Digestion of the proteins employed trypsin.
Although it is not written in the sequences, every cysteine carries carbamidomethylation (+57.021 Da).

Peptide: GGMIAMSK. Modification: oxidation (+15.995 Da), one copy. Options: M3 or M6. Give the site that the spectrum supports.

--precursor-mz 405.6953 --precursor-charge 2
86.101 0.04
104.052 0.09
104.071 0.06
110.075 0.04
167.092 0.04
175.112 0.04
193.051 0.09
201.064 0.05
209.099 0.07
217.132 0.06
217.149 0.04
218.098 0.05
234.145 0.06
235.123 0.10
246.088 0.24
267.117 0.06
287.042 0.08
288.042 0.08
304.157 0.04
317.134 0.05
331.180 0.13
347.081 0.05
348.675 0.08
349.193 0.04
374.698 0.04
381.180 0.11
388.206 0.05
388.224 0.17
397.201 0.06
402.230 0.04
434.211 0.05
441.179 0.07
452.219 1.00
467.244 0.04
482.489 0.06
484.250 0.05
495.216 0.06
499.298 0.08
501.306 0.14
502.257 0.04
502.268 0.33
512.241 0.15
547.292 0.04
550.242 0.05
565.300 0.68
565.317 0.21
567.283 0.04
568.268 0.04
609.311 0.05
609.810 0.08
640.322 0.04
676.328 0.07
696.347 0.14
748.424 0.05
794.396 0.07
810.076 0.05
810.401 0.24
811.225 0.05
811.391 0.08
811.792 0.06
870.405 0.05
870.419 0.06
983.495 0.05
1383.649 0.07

M6 is the modified position, so the peptide reads GGMIAM(+15.99)SK. Fits M6, not M3: b3 at 246.088, y4 at 452.219 and y5 at 565.300.

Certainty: confident, 99%
Marked peaks:
104.052,Imm-M
218.098,a3
234.145,y2
246.088,b3
348.675,y6++
381.180,y3
434.211,y4-H2O
452.219,y4
501.306,y5-CH4SO
547.292,y5-H2O
565.300,y5
696.347,y6